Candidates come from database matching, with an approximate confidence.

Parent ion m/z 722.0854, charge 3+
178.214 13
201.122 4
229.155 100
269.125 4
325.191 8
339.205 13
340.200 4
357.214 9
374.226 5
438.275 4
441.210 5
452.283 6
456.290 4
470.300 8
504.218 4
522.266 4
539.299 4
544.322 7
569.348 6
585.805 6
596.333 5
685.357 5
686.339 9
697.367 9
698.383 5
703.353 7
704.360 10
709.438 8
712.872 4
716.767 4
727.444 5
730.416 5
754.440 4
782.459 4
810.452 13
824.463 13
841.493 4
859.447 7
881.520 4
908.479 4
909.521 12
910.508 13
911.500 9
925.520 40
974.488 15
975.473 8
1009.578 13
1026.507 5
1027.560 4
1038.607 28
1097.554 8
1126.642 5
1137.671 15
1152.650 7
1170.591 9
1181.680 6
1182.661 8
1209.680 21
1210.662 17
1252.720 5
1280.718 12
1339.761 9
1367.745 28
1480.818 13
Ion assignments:
- 229.155: y(2) +PL
- 357.214: y(3) +Q
- 709.438: y(6) +RPV
- 824.463: y(7) +D
- 925.520: y(8) +T
- 1038.607: y(9) +L
- 1137.671: y(10) +V
- 569.348: y(10)^2
- 456.290: b(5)
- 727.444: b(8) +LSA
- 841.493: b(10) +GG
- 1027.560: b(12) +SV
- 1126.642: b(13) +V
- 339.205: y(3)-18
- 908.479: y(8)-17
- 325.191: b(4)-18
- 438.275: b(5)-18
- 910.508: b(11)-18
- 1009.578: b(12)-18
Top hit: VGVSLLSAGGSVVLTDRPVQPL
Estimated confidence: 90%
Precursor error: +3.7 ppm | Intensity explained: 45% | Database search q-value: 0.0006 | Measured neutral mass: 2163.234 Da | Specificity: one end was not made by the enzyme | Residues the ladder does not order: V1-L5, L6-A8, S11-V12, R17-V19, P21-L22

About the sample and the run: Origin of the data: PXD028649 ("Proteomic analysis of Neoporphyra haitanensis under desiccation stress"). The material is from Pyropia haitanensis. The sample: material: thalli; treatment: desiccation to 5% relative water content. Proteins were digested with trypsin. The instrument in this experiment was Orbitrap Fusion Lumos; ions were fragmented by HCD.